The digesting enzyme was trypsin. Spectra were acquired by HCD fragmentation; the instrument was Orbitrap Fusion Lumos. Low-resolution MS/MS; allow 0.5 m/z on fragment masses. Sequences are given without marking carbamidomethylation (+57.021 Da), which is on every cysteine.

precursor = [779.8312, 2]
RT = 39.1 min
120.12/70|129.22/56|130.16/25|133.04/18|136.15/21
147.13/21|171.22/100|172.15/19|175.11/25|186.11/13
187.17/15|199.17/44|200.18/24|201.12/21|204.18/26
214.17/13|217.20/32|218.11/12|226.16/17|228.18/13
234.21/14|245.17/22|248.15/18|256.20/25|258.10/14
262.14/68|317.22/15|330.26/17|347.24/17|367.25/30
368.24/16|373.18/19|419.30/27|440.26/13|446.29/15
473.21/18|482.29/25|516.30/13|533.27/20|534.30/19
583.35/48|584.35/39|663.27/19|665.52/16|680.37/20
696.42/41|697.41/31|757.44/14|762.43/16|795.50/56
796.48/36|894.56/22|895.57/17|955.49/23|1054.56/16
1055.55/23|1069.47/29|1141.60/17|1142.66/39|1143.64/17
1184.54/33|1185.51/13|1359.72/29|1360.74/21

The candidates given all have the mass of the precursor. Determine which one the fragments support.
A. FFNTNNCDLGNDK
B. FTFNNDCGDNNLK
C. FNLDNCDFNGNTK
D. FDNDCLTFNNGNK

Select C (FNLDNCDFNGNTK). Matched b and y fragment ions: 2 for A, 3 for B, 10 for C and 3 for D.

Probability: 0.99
Fragment annotation: 129.22 -> y1-H2O; 147.13 -> y1; 234.21 -> a2; 245.17 -> b2-NH3; 248.15 -> y2; 262.14 -> b2; 347.24 -> a3; 419.30 -> y4; 473.21 -> b4-NH3; 516.30 -> y5-NH3; 533.27 -> y5; 680.37 -> y6; 795.50 -> y7; 796.48 -> y7 isotope; 955.49 -> y8; 1069.47 -> y9; 1184.54 -> y10; 1185.51 -> y10 isotope